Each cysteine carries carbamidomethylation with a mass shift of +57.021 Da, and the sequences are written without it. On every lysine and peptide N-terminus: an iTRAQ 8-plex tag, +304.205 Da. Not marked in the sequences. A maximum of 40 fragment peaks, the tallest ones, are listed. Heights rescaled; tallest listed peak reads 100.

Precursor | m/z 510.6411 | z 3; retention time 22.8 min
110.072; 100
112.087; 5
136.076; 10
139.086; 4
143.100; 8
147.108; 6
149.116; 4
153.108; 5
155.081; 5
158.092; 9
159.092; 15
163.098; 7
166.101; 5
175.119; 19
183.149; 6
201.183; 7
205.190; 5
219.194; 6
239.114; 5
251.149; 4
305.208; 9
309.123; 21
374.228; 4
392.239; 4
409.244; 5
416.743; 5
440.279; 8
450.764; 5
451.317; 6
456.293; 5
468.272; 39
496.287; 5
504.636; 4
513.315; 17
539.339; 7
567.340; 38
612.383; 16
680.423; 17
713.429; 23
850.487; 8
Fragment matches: 175.119 [y1+ +R]; 456.293 [y4+ +PIA]; 513.315 [y5+ +G]; 612.383 [y6+ +V]; 713.429 [y7+ +T]; 850.487 [y8+ +H]; 468.272 [b1+ +Y]; 567.340 [b2+ +V]; 680.423 [b3+ +I]; 409.244 [b4++ +H]; 158.092 [y1-NH3+]; 496.287 [y5-NH3+]; 416.743 [y8-H2O++]; 450.764 [b5-H2O++]; 440.279 [a1+]; 539.339 [a2+]; 504.636 [precursor-H2O+++]; 155.081 [int GP]; 239.114 [int HT]; 251.149 [int IH]; 110.072 [immonium H]; 112.087 [immonium R-NH3]; 136.076 [immonium Y]
Suggested sequence: YVIHTVGPIAR
Confidence in the match: 0.99
Theoretical neutral mass: 1528.9033 Da
Intensity explained: 75%
Bonds covered: 8 of 10
Observed mass: 1528.901 Da
Order taken from the database: P8-A10

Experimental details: Digestion of the proteins employed trypsin. Note that the instrument was Q Exactive.